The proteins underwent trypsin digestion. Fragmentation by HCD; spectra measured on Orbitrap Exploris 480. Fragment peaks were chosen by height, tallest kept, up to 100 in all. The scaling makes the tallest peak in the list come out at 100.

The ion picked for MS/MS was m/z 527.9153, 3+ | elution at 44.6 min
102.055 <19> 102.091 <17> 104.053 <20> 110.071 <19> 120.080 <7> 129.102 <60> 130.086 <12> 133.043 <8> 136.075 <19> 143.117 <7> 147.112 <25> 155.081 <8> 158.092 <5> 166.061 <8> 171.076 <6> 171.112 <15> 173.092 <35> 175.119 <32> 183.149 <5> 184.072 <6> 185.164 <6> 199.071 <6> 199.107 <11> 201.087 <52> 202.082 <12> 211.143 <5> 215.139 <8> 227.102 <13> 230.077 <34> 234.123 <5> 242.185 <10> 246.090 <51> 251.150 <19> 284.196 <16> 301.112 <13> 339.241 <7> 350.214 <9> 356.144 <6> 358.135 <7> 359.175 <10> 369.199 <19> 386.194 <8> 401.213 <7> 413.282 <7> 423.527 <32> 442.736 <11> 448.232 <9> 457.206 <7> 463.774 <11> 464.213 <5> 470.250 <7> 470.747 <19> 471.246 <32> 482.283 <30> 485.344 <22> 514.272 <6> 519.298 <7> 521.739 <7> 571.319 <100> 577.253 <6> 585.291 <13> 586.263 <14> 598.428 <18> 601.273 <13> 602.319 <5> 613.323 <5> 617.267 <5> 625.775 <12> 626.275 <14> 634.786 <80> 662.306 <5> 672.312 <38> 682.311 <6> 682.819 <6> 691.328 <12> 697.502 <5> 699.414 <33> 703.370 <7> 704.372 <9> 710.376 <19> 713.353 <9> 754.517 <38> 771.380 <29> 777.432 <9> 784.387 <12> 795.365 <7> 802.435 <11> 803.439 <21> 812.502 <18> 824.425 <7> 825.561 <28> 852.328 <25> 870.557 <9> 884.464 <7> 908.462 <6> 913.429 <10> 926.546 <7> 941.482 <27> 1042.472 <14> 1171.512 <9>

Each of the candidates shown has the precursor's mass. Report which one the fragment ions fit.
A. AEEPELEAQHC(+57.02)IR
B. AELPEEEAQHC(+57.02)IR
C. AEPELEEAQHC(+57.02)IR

Result: B, AELPEEEAQHC(+57.02)IR. b and y ions matched in the spectrum: 8 for A, 13 for B and 10 for C.

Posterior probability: 0.99
Marked peaks: y1 at 175.119; y3 at 448.232; y4 at 585.291; y5 at 713.353; y6 at 784.387; y7 at 913.429; y8 at 1042.472; y8^2 at 521.739; y9 at 1171.512; y9^2 at 586.263; y10^2 at 634.786; y10^3 at 423.527; y11^2 at 691.328; b2 at 201.087; y1-NH3 at 158.092; y9-H2O^2 at 577.253; y10-H2O^2 at 625.775; y10-NH3^2 at 626.275; y11-NH3^2 at 682.819; a2 at 173.092; internal PEE at 356.144; imm E at 102.055; imm H at 110.071; imm C(cam) at 133.043
Likely interfering peptide: NDAGVLPLKK [z=2] - y1 at 147.112; b2 at 230.077; b3 at 301.112; b4 at 358.135; b5 at 457.206; y4 at 485.344; y5 at 598.428; y7 at 754.517